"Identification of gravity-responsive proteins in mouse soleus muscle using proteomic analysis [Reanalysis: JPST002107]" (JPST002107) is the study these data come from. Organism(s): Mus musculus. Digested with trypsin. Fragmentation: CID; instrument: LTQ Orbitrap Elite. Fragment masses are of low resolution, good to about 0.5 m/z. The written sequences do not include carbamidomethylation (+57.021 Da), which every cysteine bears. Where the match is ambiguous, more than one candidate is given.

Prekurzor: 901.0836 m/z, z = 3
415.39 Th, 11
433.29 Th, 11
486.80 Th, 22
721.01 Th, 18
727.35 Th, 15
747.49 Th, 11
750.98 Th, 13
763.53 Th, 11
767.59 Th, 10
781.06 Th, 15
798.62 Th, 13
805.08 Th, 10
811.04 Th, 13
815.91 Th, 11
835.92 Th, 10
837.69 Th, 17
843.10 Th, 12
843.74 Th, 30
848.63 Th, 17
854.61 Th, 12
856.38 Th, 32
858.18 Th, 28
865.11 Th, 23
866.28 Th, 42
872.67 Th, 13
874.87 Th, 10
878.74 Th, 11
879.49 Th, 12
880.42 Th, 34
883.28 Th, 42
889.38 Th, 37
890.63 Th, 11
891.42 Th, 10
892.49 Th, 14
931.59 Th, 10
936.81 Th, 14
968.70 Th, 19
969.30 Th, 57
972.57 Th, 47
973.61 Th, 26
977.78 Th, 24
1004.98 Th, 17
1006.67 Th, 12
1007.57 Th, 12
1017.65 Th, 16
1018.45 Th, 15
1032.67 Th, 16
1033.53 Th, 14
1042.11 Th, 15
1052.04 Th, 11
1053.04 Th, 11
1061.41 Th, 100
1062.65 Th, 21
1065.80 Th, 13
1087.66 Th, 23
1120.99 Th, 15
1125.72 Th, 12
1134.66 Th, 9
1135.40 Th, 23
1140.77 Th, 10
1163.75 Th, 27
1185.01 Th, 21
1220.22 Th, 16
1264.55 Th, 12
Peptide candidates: unassigned
Precursor neutral mass: 2700.229 Da